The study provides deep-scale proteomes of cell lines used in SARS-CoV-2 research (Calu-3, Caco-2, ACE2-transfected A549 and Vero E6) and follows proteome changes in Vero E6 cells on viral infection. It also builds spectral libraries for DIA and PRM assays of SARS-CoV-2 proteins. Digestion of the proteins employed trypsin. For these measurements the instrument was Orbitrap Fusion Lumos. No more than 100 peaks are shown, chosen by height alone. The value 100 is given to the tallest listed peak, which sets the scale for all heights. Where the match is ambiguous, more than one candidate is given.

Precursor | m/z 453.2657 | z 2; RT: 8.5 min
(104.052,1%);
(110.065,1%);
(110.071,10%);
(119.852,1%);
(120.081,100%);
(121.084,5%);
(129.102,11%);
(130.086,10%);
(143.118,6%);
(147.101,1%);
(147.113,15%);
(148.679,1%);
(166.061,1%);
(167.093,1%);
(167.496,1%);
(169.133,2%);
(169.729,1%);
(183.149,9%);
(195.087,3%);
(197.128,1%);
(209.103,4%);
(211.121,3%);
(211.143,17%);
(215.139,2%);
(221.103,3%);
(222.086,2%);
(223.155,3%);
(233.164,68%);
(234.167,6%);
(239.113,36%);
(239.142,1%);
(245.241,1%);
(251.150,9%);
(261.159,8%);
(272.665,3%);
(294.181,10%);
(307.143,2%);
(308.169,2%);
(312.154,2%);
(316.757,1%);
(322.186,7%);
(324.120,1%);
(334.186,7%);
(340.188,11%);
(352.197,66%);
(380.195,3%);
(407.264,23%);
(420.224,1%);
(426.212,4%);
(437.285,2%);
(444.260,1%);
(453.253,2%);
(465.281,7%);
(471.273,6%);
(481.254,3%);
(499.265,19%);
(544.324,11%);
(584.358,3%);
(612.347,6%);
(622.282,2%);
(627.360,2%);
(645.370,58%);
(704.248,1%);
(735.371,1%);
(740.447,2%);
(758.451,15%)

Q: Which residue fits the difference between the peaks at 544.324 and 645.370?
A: The spacing comes out at 101.046. That corresponds to threonine (T), residue mass 101.048.

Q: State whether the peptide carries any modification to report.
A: Nope.

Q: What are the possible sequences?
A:
- FITHLFK | secure, 99%

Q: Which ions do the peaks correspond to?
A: Imm-F 120.081; a2 233.164; int ITH 352.197; y5 645.370; int TH 239.113; y3 407.264; b4 499.265; y1 147.113; y6 758.451; y1-18 129.102; y4 544.324; y2 294.181; Imm-H 110.071; y1-17 130.086; int HL 251.150; b2 261.159; int ITHL 465.281; int ITH-18 334.186; a4 471.273; a2 iso1 234.167; b5 612.347; Imm-F iso1 121.084; int HL-28 223.155; b4-18 481.254; y4^2 272.665; a5 584.358; int TH-18 221.103; int IT 215.139; y5-18 627.360; y6-18 740.447; precursor-18^2 444.260; int IT-18 197.128

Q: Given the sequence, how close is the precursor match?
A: By calculation the m/z is 453.2658, which means an error of -0.3 ppm.

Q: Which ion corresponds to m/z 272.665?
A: You are looking at y4^2 at m/z 272.665, which corresponds to the last 4 residues (HLFK), charge 2+.